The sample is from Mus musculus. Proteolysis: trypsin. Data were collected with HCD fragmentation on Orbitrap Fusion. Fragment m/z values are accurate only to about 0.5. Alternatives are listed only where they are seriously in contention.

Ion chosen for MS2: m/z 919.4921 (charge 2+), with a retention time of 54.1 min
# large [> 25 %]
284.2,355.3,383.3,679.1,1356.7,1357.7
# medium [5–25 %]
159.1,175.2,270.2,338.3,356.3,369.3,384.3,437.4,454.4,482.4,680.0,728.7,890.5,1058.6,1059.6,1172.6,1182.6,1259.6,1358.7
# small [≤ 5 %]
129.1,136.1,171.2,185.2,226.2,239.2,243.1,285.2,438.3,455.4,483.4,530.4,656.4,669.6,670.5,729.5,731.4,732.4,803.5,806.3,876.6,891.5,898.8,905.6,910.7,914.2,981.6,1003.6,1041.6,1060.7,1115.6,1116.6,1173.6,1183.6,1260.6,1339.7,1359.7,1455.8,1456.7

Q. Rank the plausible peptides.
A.
1. LGLVVPSGGPASANQSIDR (prob. 99%)

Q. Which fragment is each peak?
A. b2 171.2, y1 175.2, b3 284.2, a4 355.3, b4 383.3, b4 isotope 384.3, a5 454.4, b5 482.4, b5 isotope 483.4, y14 2+ 679.1, y15 2+ 728.7, y6 732.4, y7 803.5, y8 890.5, y8 isotope 891.5, precursor-H2O 2+ 910.7, y10-NH3 1041.6, y10 1058.6, y10 isotope 1059.6, y11 1115.6, y11 isotope 1116.6, y12 1172.6, y12 isotope 1173.6, y13 1259.6, y13 isotope 1260.6, y14-NH3 1339.7, y14 1356.7, y14 isotope 1357.7, y15 1455.8, y15 isotope 1456.7